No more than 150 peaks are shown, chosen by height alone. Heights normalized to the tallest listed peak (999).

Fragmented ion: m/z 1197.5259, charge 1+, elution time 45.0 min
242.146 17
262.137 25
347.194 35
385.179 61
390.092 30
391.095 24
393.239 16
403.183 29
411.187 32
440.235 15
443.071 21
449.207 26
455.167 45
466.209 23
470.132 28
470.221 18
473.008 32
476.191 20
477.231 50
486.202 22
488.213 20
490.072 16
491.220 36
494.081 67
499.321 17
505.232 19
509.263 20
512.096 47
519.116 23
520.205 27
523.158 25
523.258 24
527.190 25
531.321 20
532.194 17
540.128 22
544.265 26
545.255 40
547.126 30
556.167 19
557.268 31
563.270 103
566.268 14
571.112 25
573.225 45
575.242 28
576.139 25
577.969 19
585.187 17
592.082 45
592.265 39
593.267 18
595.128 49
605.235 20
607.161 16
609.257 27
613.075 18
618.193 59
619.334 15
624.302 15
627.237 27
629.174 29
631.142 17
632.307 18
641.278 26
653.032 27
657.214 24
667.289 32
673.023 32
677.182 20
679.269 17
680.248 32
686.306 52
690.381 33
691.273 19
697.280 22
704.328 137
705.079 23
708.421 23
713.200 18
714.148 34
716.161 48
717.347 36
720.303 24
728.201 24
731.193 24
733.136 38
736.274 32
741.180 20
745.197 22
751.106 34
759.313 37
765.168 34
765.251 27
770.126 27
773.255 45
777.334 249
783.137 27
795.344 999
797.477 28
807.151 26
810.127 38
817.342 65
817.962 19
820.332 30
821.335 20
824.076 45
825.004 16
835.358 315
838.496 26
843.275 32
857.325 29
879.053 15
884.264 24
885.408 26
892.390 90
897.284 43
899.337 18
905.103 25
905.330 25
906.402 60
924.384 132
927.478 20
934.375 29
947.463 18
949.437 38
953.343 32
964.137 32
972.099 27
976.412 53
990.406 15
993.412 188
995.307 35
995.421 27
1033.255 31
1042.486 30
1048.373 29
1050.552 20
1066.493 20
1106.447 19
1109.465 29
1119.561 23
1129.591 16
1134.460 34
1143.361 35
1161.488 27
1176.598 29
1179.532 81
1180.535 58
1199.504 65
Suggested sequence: TTAEPGFMGTW
How sure: very strong, 99%
Modified residues: none
Theoretical neutral mass: 1196.5172 Da
Precursor error: +1.2 ppm
Species: Homo sapiens
What each peak is: y7 795.34, b8 835.36, y7-H2O 777.33, b10 993.41, b7 704.33, y8 924.38, b9 892.39, precursor-H2O 1179.53, b8-H2O 817.34, y8-H2O 906.40, precursor-H2O isotope 1180.54, b7-H2O 686.31, b6 557.27, b4 403.18, y9 995.42, y5 641.28, y4-H2O 476.19

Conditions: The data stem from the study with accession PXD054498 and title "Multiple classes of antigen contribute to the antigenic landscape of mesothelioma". Material from Homo sapiens was analysed. Experimental condition: material: pleural effusion cells; clinical group: epithelioid malignant pleural mesothelioma; extract: HLA class I peptides (W6/32 immunoprecipitation). The peptides were not produced by a protease digestion step. Data were collected on Bruker Daltonics timsTOF series.